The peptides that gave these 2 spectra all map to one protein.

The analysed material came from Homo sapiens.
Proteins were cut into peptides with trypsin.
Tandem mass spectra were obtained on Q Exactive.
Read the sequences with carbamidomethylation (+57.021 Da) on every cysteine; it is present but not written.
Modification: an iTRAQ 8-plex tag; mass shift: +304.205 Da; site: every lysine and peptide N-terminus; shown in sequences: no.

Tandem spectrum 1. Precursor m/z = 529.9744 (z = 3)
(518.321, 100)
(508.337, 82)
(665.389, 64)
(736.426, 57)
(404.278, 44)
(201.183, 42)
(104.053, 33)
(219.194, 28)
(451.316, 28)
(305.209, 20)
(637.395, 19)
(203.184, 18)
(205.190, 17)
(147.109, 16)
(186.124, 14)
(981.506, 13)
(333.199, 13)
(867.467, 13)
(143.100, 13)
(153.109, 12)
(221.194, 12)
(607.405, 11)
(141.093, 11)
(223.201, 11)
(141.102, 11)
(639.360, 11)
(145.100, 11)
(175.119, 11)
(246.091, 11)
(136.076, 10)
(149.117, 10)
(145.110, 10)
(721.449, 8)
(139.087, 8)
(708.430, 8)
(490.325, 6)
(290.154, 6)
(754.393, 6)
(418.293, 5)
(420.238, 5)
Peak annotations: {"451.316": "y1+ +K", "508.337": "y2+ +G", "607.405": "y3+ +V", "721.449": "y4+ +N", "404.278": "b1+ +V", "518.321": "b2+ +N", "665.389": "b3+ +F", "736.426": "b4+ +A", "867.467": "b5+ +M", "981.506": "b6+ +N", "490.325": "a2+", "637.395": "a3+", "708.430": "a4+", "246.091": "internal MN", "104.053": "immonium M", "305.209": "intact tag"}
Proposed sequence: VNFAMNVGK
Certainty: almost certain, 99%

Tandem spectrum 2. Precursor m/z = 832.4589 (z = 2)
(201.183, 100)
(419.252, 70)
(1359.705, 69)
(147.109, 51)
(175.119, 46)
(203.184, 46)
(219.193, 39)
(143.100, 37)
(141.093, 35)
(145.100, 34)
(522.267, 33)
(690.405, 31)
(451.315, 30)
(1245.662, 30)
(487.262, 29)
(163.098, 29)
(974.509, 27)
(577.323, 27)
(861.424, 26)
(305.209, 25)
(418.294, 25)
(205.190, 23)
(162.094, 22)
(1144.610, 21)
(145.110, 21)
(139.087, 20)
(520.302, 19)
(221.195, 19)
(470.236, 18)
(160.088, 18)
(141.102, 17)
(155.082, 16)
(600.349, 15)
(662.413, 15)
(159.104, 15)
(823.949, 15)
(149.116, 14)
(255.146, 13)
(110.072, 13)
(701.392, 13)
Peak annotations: {"175.119": "y1+ +R", "487.262": "y5+", "600.349": "y6+ +I", "701.392": "y7+ +T", "861.424": "y8+ +C", "974.509": "y9+ +I", "1144.610": "y11+ +GI", "1245.662": "y12+ +T", "419.252": "b1+ +N", "520.302": "b2+ +T", "577.323": "b3+ +G", "690.405": "b4+ +I", "470.236": "y5-NH3+", "662.413": "a4+", "823.949": "prec-NH3++", "305.209": "intact tag"}
Proposed sequence: NTGIICTIGPASR
Certainty: almost certain, 99%

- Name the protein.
  Pyruvate kinase PKM (PKM, P14618).

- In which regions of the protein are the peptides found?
  NTGIICTIGPASR (44-56), VNFAMNVGK (490-498).

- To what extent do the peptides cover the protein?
  They cover 22 of 531 residues (4%).